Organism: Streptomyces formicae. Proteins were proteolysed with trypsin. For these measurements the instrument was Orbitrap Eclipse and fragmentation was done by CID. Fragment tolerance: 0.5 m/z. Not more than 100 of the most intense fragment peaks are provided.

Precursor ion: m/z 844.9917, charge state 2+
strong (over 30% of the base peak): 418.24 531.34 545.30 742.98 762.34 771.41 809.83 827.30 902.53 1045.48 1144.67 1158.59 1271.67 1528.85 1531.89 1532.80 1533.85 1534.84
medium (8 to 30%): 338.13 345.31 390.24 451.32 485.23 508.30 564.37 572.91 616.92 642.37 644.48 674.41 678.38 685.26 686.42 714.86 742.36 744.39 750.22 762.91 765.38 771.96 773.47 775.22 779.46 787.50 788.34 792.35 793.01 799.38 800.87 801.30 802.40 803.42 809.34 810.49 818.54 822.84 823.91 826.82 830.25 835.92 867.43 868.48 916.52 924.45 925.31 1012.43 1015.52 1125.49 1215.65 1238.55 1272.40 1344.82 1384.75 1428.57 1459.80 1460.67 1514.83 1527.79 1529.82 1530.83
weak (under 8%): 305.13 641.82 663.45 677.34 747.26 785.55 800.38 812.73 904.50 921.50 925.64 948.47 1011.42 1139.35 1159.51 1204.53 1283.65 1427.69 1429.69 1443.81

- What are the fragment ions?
  345.31 y3
390.24 a1
418.24 b1
531.34 b2
545.30 y5
644.48 b3
674.41 y6
773.47 b4
787.50 y7
788.34 y7 M+1
835.92 p-H2O^2+
902.53 b5
916.52 y8
1015.52 b6
1045.48 y9
1144.67 b7
1158.59 y10
1159.51 y10 M+1
1215.65 b8
1271.67 y11
1344.82 b9
1443.81 b10
1514.83 b11

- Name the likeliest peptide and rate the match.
  [TMTpro]-LLLEEIEAEVAR 0.99

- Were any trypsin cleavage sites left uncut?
  No.